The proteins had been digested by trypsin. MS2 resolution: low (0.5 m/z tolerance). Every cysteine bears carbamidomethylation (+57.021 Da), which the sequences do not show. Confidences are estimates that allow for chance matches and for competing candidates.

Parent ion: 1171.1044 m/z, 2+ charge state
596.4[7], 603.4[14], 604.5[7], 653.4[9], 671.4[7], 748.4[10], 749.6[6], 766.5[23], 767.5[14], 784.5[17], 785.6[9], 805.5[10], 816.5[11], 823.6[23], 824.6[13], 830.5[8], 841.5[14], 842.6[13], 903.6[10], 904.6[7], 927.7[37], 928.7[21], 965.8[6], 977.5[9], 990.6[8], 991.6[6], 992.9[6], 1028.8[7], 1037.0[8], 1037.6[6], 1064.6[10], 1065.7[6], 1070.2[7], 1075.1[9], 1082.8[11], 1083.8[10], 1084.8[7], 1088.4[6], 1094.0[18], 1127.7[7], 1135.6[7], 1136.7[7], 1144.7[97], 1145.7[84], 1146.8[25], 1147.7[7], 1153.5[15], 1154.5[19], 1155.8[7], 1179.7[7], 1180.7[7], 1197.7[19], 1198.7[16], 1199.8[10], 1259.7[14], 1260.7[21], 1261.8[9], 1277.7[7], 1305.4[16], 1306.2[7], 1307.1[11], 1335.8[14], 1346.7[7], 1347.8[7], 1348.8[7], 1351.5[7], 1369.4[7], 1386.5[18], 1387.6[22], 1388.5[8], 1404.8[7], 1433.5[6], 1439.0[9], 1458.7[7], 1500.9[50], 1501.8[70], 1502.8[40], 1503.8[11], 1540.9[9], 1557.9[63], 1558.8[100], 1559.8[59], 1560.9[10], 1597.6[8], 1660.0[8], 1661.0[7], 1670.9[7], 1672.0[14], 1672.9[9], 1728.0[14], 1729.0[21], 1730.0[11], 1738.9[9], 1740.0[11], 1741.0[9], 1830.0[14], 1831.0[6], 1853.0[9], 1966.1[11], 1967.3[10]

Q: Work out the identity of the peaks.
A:
  603.4 y5
  816.5 y8
  903.6 y9
  990.6 y10
  1144.7 y12
  1259.7 y13
  1346.7 y14
  1500.9 y16
  1557.9 y17
  1670.9 y18
  1728.0 y19
  965.8 y21(2+)
  671.4 b8
  784.5 b9
  841.5 b10
  1082.8 b13
  1197.7 b14
  1439.0 b17
  1738.9 b21
  1127.7 y12-NH3
  596.4 b7-H2O
  653.4 b8-H2O
  766.5 b9-H2O
  823.6 b10-H2O
  1064.6 b13-H2O
  1179.7 b14-H2O
  604.5 y5 isotope
  767.5 b9-H2O isotope
  785.6 b9 isotope
  824.6 b10-H2O isotope
  904.6 y9 isotope
  991.6 y10 isotope
  1065.7 b13-H2O isotope
  1145.7 y12 isotope
  1180.7 b14-H2O isotope
  1198.7 b14 isotope
  1740.0 b21 isotope

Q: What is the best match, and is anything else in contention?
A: GVIAATTGLGPGSDPGSSGGVLLDSR
Posterior probability: 99%
Competing matches: none close